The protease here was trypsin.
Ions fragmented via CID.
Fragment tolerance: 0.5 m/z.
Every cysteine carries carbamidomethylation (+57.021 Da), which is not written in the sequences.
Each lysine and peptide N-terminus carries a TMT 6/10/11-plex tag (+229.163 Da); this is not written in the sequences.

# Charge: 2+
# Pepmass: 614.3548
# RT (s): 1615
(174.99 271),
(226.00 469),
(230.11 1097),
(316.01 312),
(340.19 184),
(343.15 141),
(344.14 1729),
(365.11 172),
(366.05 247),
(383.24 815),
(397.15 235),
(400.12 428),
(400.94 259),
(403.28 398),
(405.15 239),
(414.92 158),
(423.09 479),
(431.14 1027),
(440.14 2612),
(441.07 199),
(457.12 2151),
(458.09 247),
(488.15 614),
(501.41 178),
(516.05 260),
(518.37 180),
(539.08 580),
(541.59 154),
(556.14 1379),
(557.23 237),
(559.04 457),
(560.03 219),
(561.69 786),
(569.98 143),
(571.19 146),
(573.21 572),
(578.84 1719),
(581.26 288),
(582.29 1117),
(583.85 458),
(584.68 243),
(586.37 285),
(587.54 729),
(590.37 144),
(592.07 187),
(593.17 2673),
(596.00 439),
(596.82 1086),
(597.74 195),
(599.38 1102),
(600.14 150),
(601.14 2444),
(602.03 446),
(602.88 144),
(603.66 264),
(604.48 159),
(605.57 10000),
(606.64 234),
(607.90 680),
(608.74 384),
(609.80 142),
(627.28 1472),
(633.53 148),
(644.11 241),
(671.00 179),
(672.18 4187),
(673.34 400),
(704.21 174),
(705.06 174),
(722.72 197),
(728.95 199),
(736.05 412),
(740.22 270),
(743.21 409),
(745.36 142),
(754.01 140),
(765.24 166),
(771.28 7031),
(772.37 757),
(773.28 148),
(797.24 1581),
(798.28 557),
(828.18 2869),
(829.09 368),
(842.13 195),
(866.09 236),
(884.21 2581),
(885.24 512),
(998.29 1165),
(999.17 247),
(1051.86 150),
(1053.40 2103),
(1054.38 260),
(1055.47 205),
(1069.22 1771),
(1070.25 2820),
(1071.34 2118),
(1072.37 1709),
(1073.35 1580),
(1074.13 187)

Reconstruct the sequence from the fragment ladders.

The precursor ion (m/z 614.3548, charge 2+) has a neutral mass of 1226.695 Da.

From the C-terminus, the y series, with water plus one proton (19.018) as its origin:
y1 174.99: +155.97 = R
y3 400.12: +225.13 = possibly P + Q
y4 457.12: +57.00 = G
y5 556.14: +99.02 = V
y6 627.28: +71.14 = A
y7 740.22: +112.94 = L/I
y8 797.24: +57.02 = G
y9 884.21: +86.97 = S
Step from the last y ion to MH+: 343.49 = N with the terminal +229.16

For the b series, read from the N-terminus and start from a proton (1.007):
b1 344.14: +343.13 = N with the terminal +229.16
b2 431.14: +87.00 = S
b3 488.15: +57.01 = G
b4 601.14: +112.99 = L/I
b5 672.18: +71.04 = A
b6 771.28: +99.10 = V
b7 828.18: +56.90 = G
b9 1053.40: +225.22 = possibly P + Q
Last b ion to MH+ minus water: 156.29 = R

Putting the steps together: NSGLAVG(225.22 Da)R. This is not a full sequence. Read L as L or I.

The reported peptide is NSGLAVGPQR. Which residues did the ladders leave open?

225.22: PQ, 225.111 by calculation
The whole peptide comes to 1226.693 Da, against 1226.695 measured.

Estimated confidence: high, 99%
What each peak is: 174.99: y1, 400.12: y3, 457.12: y4, 556.14: y5, 627.28: y6, 740.22: y7, 797.24: y8, 884.21: y9, 344.14: b1, 431.14: b2, 488.15: b3, 601.14: b4, 672.18: b5, 771.28: b6, 828.18: b7, 1053.40: b9, 440.14: y4-NH3, 539.08: y5-NH3, 316.01: a1, 573.21: a4, 605.57: prec-H2O^2, 441.07: y4-NH3 iso1, 458.09: y4 iso1, 557.23: y5 iso1, 602.03: b4 iso1, 673.34: b5 iso1, 772.37: b6 iso1, 798.28: y8 iso1, 829.09: b7 iso1, 885.24: y9 iso1, 1054.38: b9 iso1